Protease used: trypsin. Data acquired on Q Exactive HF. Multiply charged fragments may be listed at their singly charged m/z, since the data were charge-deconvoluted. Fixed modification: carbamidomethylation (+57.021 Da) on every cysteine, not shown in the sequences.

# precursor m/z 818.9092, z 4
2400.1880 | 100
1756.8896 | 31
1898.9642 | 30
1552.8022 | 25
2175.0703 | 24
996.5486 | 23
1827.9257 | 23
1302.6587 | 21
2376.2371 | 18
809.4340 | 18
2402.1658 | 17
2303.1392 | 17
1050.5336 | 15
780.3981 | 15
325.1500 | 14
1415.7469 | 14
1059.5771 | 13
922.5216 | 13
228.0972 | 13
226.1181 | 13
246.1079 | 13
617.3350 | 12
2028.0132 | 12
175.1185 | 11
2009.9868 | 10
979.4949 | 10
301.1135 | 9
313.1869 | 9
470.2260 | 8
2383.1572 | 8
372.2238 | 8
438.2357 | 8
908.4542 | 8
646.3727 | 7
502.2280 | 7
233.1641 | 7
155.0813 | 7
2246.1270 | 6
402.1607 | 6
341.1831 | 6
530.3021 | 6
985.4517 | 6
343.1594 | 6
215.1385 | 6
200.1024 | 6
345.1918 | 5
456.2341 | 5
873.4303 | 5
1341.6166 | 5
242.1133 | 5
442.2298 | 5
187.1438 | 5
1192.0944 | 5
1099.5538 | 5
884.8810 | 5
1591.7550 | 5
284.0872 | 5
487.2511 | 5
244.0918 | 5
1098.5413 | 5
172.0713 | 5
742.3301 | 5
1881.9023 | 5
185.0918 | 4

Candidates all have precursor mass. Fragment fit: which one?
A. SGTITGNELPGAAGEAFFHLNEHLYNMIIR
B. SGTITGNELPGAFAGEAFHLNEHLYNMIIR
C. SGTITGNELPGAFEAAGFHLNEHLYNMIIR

Option C, SGTITGNELPGAFEAAGFHLNEHLYNMIIR. Matches among the b and y ions: 16 for A, 17 for B and 19 for C.

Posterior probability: 0.99
Annotation:
155.08,internal-PG
172.07,internal-GN
175.12,y1
187.14,internal-TI-CO
200.10,internal-AAG
215.14,internal-TI
226.12,internal-PGA
228.10,b3-H2O
244.09,internal-NE
246.11,b3
301.11,internal-GNE
341.18,b4-H2O
402.16,internal-TGNE
442.23,b5-H2O
502.23,internal-PGAFE
646.37,y5
742.33,b8-H2O
809.43,y6
873.43,b9
922.52,y7
1059.58,y8
1098.54,b12
1099.55,b12 isotope
1192.09,y21-NH3++
1302.66,y10
1415.75,y11
1552.80,y12
1756.89,y14
1827.93,y15
1898.96,y16
2009.99,y17-H2O
2028.01,y17
2175.07,y18
2246.13,y19
2303.14,y20
2383.16,y21-NH3
2400.19,y21